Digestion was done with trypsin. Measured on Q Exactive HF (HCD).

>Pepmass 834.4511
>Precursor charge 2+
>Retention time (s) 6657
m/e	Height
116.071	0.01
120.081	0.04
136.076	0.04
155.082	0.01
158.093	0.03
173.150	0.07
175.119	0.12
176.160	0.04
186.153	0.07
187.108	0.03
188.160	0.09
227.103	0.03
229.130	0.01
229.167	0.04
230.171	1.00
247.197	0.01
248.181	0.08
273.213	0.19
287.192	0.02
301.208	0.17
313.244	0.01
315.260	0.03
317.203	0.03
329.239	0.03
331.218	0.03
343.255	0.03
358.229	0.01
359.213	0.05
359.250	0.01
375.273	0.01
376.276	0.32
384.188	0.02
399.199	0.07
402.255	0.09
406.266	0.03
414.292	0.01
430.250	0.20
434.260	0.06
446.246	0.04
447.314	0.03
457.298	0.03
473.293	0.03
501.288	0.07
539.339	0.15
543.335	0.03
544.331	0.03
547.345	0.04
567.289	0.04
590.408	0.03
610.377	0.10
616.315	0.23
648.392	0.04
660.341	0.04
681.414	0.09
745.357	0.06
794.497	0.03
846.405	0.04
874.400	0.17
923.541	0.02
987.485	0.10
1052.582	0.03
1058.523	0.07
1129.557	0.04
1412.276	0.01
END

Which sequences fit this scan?
  (+229.16)-AEADEEIAAYK(+229.16) (99%)

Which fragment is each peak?
m/z 230.17: tag ion
m/z 376.28: y1
m/z 616.32: b4
m/z 430.25: b2
m/z 273.21: a1
m/z 874.40: b6
m/z 301.21: b1
m/z 539.34: y2
m/z 610.38: y3
m/z 987.49: b7
m/z 681.41: y4
m/z 402.26: a2
m/z 1058.52: b8
m/z 501.29: b3
m/z 745.36: b5
m/z 136.08: immonium Y
m/z 1129.56: b9
m/z 846.41: a6
m/z 794.50: y5
m/z 473.29: a3
m/z 1052.58: y7
m/z 923.54: y6
m/z 359.25: y1-NH3

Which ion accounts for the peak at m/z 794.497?
The peak at m/z 794.497 is assigned to y5, which represents the last 5 residues (IAAYK), charge 1+.

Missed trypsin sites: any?
Missed cleavages: none.

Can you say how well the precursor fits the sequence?
The theoretical value, m/z 834.4483, yields a relative error of +3.4 ppm.